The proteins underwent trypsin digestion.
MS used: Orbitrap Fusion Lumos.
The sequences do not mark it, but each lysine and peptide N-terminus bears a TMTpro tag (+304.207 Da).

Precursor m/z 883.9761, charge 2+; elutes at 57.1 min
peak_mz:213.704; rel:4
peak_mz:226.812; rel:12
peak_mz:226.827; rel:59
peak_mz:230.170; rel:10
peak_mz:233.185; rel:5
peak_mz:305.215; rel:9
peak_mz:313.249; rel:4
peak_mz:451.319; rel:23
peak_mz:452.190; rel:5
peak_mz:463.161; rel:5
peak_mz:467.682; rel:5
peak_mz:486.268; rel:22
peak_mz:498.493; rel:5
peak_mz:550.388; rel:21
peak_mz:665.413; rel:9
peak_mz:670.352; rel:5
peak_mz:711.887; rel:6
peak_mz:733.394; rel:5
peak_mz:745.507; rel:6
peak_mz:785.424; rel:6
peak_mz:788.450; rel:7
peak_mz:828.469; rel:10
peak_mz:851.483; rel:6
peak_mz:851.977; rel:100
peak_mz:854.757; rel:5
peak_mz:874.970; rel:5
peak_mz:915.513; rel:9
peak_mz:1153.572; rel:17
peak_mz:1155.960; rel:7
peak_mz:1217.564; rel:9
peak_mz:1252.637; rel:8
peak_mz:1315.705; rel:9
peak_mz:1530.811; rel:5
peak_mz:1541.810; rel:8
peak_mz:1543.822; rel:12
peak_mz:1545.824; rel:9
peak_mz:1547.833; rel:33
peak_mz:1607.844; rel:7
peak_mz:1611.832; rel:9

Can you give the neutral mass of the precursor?
With 1.00728 as the proton mass, (m/z − 1.00728) × 2 = 1765.938 Da.

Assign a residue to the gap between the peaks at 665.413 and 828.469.
Gap of 163.056 observed, consistent with residue mass 163.063 for tyrosine (Y).

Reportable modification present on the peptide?
Yes, the peptide has oxidation on M1.

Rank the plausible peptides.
{"M(ox)TGLESYDVK": "confident, 99%"}

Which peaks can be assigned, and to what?
305.215 = whole tag; 451.319 = y1; 550.388 = y2; 665.413 = y3; 788.450 = b5-CH4SO; 828.469 = y4; 851.977 = precursor-CH4SO++; 874.970 = precursor-H2O++; 915.513 = y5; 1153.572 = b8-CH4SO; 1217.564 = b8; 1252.637 = b9-CH4SO; 1315.705 = y9

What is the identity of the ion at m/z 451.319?
m/z 451.319 is labelled y1, which refers to the last residue (K), charge 1+.

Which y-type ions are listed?
y1, y2, y3, y4, y5 and y9.

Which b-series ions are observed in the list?
b8.

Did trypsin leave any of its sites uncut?
Zero missed sites.